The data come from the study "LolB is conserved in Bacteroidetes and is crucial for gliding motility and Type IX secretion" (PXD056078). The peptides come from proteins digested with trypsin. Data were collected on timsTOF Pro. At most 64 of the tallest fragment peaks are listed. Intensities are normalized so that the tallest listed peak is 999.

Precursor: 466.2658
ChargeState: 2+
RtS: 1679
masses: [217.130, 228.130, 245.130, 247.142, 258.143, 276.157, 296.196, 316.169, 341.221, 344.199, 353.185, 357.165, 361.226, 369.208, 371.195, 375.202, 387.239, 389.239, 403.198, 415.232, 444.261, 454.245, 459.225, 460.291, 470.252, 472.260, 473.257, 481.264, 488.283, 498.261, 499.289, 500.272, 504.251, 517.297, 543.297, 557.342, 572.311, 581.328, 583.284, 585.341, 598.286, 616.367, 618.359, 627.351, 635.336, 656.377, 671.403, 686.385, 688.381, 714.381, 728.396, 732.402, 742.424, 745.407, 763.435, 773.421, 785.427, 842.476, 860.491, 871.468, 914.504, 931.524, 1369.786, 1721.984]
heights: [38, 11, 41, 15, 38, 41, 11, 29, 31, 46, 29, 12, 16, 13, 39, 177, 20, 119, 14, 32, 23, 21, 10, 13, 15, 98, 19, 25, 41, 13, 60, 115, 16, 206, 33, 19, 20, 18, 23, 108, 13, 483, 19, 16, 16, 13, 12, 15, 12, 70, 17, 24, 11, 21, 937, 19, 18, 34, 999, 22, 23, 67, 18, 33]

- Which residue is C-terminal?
  That is lysine (K).

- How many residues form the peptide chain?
  Residues: 8.

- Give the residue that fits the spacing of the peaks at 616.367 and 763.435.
  Delta = 147.068; match: phenylalanine (F) (residue mass 147.068).

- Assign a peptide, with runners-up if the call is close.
  APFVQIEK
ID confidence: 0.99

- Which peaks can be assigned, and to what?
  {"internal-PF": 245.130, "internal-FV": 247.142, "y2-H2O": 258.143, "y2": 276.157, "b3": 316.169, "internal-VQI": 341.221, "internal-PFV": 344.199, "internal-QIE-H2O": 353.185, "internal-QIE": 371.195, "internal-FVQ": 375.202, "a4": 387.239, "y3": 389.239, "b4": 415.232, "y4-H2O": 499.289, "y4-NH3": 500.272, "y4": 517.297, "b5": 543.297, "internal-PFVQI": 585.341, "y5": 616.367, "b6": 656.377, "internal-PFVQIE": 714.381, "y6": 763.435, "b7": 785.427, "y7-H2O": 842.476, "y7": 860.491, "p": 931.524}